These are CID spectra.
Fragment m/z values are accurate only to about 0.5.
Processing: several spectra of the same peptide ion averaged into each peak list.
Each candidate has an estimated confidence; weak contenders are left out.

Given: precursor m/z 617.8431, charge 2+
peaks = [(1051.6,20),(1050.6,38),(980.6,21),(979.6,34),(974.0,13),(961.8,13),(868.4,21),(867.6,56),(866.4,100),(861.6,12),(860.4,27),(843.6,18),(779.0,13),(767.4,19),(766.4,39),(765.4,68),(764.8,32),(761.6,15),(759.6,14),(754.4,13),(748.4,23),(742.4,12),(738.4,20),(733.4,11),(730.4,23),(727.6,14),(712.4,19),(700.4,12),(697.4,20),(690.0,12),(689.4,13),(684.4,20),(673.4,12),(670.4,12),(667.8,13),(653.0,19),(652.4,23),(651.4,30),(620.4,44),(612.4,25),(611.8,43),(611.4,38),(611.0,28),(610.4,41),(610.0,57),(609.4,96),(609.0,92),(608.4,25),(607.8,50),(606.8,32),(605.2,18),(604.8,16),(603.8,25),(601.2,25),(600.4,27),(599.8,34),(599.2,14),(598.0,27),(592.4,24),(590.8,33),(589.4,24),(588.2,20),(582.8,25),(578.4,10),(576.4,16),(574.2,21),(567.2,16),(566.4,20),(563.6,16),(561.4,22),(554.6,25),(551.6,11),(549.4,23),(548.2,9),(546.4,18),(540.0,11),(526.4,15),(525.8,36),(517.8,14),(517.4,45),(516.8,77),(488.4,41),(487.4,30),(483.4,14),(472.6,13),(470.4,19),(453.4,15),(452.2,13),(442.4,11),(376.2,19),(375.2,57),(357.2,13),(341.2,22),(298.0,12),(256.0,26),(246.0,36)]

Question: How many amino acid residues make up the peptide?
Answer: Its length is 11 residues.

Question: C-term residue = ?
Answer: Residue: arginine (R).

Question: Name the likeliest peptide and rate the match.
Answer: LAALTNYLEAR (confidence 99%)

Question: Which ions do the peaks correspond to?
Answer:
- 866.4: y7+
- 609.0: prec-H2O++
- 765.4: y6+
- 375.2: y3+
- 867.6: y7+ iso1
- 488.4: y4+
- 766.4: y6+ iso1
- 1050.6: y9+
- 525.8: y9++
- 979.6: y8+
- 651.4: y5+
- 860.4: b8+
- 748.4: y6-NH3+
- 730.4: b7-NH3+
- 980.6: y8+ iso1
- 1051.6: y9+ iso1
- 376.2: y3+ iso1
- 470.4: b5+
- 357.2: y3-H2O+
- 861.6: b8+ iso1

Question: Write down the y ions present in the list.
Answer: y3, y4, y5, y6, y7, y8 and y9.

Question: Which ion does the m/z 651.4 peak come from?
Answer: Ion: y5+. m/z: 651.4. Corresponds to the last 5 residues (YLEAR), charge 1+.